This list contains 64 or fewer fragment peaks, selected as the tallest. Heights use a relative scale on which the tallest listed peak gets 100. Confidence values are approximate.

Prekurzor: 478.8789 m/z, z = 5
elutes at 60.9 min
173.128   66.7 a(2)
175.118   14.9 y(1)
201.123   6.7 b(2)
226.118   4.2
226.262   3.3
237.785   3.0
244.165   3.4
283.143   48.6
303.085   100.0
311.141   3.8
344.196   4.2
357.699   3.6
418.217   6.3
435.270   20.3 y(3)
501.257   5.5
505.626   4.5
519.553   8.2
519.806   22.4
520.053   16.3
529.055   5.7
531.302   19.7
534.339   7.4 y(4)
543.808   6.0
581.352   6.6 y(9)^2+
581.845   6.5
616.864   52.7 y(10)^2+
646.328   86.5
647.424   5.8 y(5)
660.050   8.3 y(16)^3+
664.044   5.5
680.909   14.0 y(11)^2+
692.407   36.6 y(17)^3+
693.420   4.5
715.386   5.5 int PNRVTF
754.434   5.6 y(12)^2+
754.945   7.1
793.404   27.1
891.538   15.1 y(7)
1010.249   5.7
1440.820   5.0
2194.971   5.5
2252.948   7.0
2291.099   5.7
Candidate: SLNPNRVTFKANRPFLVFIR at M+1 [90%]
Modified residues: none
Molecular formula: C111H177N33O26
Theoretical neutral mass: 2388.3543 Da
Intensity explained: 38%
Bonds covered: 12 of 19
Taxon: Homo sapiens
Observed mass: 2389.358 Da (M+1 peak)
Order not shown by the fragments: S1-L2, N5-T8, N12-R13, P14-F15, F18-I19

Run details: Sample from Homo sapiens. The sample: material: urine; method: MStern blot, Q Exactive, 75 min gradient, DDA. Digestion protease: trypsin. Fragmentation by HCD.